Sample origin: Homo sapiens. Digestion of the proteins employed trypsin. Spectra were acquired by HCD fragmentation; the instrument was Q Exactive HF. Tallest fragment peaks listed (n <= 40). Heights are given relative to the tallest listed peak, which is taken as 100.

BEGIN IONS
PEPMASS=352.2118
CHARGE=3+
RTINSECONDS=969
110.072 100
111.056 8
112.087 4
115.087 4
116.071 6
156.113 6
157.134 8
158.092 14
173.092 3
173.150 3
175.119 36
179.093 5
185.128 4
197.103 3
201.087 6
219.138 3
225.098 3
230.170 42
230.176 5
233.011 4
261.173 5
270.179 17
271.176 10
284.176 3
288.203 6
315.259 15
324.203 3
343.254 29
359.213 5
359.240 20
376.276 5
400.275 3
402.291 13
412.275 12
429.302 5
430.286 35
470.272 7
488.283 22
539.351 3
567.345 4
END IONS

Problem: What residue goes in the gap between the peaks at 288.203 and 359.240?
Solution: Measured gap 71.037 versus residue mass 71.037: a match to alanine (A).

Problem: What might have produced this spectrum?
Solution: (tmt)-LSHEALR (prob. 0.99)

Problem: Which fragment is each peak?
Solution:
mz,ion
110.072,imm. H
112.087,imm. R-NH3
157.134,internal AL-CO
158.092,y(1)-NH3
173.092,internal EA-CO
175.119,y(1)
185.128,internal AL
197.103,internal SH-CO
201.087,internal EA
225.098,internal SH
230.170,intact tag
271.176,y(2)-NH3
284.176,b(3)++
288.203,y(2)
315.259,a(1)
343.254,b(1)
359.240,y(3)
402.291,a(2)
412.275,b(2)-H2O
430.286,b(2)
470.272,y(4)-H2O
488.283,y(4)
539.351,a(3)
567.345,b(3)

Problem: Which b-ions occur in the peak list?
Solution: b1, b2 and b3.

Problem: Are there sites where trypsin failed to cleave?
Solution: None were missed.

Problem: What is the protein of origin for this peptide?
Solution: Carnitine O-palmitoyltransferase 1, liver isoform (CPT1A, P50416), residues 23 to 29.